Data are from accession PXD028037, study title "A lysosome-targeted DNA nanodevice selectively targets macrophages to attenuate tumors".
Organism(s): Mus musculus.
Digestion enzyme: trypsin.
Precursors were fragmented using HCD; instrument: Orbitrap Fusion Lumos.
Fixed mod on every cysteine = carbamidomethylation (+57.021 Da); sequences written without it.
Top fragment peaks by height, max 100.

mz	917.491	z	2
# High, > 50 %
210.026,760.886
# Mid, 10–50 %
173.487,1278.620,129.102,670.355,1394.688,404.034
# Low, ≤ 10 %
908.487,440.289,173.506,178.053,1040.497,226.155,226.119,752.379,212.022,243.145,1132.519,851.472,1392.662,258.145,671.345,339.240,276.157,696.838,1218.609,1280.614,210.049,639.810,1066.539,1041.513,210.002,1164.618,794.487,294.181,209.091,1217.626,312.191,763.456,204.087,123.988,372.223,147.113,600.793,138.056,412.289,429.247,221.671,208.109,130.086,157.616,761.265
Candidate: KPTLPASVGPSEPGSGPQK
Est. probability: 0.90
Other contenders: none
Calculated monoisotopic mass: 1832.9632 Da; Matched intensity: 22%; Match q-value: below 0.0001; Source protein: HCLS1-binding protein 3 (Hs1bp3, Q3TC93); Taxon: Mus musculus; Neutral mass: 1832.967 Da; Order not shown by the fragments: K1-P2, T3-L4, P5-V8, G9-E12, P13-S15, P17-Q18
Fragment assignments:
ion	m/z
y1-H2O	129.10
y1-NH3	130.09
y1	147.11
b2	226.16
y2-NH3	258.15
y3	372.22
a4	412.29
y4	429.25
b4	440.29
y7	670.36
b8	794.49
precursor-H2O++	908.49
y11	1040.50
b12	1164.62
y14-NH3	1280.61
y15	1394.69